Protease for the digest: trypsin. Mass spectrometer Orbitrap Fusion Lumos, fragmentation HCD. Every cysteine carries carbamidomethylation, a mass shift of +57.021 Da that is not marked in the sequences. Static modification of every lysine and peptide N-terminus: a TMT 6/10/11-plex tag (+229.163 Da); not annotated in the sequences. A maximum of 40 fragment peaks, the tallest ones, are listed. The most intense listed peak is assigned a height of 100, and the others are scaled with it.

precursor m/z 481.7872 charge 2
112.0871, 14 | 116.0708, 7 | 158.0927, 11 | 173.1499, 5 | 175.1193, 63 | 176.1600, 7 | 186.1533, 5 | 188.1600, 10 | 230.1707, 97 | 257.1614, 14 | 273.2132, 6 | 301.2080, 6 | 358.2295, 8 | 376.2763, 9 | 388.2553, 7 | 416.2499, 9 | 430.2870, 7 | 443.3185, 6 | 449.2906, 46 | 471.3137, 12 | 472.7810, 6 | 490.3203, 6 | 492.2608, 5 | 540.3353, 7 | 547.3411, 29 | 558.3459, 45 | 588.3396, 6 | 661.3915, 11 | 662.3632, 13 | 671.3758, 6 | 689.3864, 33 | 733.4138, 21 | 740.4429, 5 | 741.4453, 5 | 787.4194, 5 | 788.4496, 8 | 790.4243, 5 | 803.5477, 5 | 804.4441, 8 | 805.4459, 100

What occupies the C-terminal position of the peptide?
It is arginine (R).

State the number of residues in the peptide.
A total of 7 residues.

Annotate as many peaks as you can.
immonium R-NH3 112.0871 | y1-NH3+ 158.0927 | y1+ 175.1193 | whole tag 230.1707 | y2-NH3+ 257.1614 | a1+ 273.2132 | b1+ 301.2080 | b2+ 358.2295 | a3+ 443.3185 | b3+ 471.3137 | precursor-H2O++ 472.7810 | y4+ 492.2608 | b4-H2O+ 540.3353 | b4+ 558.3459 | a5+ 661.3915 | y6+ 662.3632 | b5-H2O+ 671.3758 | b5+ 689.3864 | b6+ 788.4496

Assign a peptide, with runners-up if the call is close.
1. AGISMVR: high

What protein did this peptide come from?
DUF2971 domain-containing protein (Synpcc7942_0761, Q31Q76), residues 134 to 140.